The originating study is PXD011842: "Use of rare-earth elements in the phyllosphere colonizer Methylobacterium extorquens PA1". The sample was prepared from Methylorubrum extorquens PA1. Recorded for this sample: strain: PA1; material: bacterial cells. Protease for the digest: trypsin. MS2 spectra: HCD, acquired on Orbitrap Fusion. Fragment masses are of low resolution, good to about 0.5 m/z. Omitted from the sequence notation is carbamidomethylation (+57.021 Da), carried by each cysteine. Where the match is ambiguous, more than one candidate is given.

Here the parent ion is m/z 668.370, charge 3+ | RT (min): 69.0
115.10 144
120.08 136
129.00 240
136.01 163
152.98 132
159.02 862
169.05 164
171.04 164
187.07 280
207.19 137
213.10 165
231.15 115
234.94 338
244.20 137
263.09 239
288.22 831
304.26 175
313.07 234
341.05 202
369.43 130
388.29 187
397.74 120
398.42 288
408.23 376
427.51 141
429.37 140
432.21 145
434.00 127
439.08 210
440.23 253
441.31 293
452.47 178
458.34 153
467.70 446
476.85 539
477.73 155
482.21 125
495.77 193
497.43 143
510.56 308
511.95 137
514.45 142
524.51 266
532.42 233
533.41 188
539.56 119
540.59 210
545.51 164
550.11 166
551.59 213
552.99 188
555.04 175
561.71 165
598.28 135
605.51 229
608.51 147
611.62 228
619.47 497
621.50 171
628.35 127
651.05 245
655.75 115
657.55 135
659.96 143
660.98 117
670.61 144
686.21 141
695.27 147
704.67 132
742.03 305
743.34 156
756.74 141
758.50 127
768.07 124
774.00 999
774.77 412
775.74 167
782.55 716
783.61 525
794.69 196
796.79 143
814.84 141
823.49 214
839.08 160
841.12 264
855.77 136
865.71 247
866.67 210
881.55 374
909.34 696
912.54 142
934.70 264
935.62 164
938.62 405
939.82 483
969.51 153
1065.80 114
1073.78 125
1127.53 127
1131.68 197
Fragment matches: y2 +LR (288.22); y4 +ED (532.42); y5 +S (619.47); y6 +Y (782.55); y7 +V (881.55); y8 +G (938.62); y11++ +ASL (605.51); b3 +VLR (369.43); b8 (794.69); b9 +A (865.71); b10++ +S (476.85); b11 +L (1065.80); b13++ +GV (611.62); y4-H2O (514.45); b10-H2O (934.70); b10-H2O isotope (935.62)
Interpretation: VLRPGGTLASLGVYSEDLR
Estimated confidence: 0.99
Modifications: none; Molecular formula: C88H147N25O28; Calculated monoisotopic mass: 2002.0847 Da; Cleavages seen: 10 of 18; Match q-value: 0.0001; Observed mass: 2002.088 Da